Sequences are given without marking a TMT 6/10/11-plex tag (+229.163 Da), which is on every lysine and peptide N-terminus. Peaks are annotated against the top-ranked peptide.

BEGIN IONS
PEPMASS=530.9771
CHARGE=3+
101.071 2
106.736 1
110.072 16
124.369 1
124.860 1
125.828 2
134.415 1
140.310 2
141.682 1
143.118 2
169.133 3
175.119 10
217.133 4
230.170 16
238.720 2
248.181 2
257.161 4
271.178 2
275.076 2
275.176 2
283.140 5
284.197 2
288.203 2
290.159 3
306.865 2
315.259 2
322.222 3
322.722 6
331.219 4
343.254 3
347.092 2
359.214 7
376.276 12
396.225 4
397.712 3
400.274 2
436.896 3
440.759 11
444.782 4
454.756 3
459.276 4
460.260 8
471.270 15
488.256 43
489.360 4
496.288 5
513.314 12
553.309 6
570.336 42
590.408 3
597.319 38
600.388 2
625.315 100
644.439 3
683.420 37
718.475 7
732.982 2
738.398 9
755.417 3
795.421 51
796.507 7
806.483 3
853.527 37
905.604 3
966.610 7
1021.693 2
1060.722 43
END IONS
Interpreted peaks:
101.07  Q immonium
110.07  H immonium
175.12  y1
230.17  tag ion
257.16  y4^2+
271.18  y2-17
283.14  int GPQ
284.20  int LGI
288.20  y2
331.22  a1
359.21  b1
396.23  int LGPQ
454.76  b6^2+
460.26  a2
488.26  b2
496.29  y4-17
513.31  y4
553.31  y5-17
570.34  y5
597.32  a3
625.32  b3
683.42  y6
738.40  b4
795.42  b5
796.51  y7
853.53  y8
966.61  y9
Best match: EEHLGILGPQLR, 0.99
Modifications: only the fixed ones; Precursor error: +0.2 ppm; Intensity explained: 73%; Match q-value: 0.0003; Measured neutral mass: 1589.909 Da; Residues the ladder does not order: P9-Q10

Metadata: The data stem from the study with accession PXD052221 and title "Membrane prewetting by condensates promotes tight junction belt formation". The biological material was derived from Canis lupus familiaris. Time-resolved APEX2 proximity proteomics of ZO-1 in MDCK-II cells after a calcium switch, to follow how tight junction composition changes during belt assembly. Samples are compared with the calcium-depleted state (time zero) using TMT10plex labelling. Experimental condition: strain: MDCK-II. The peptides come from proteins digested with trypsin. Measurements were performed with Orbitrap Fusion Lumos as the instrument.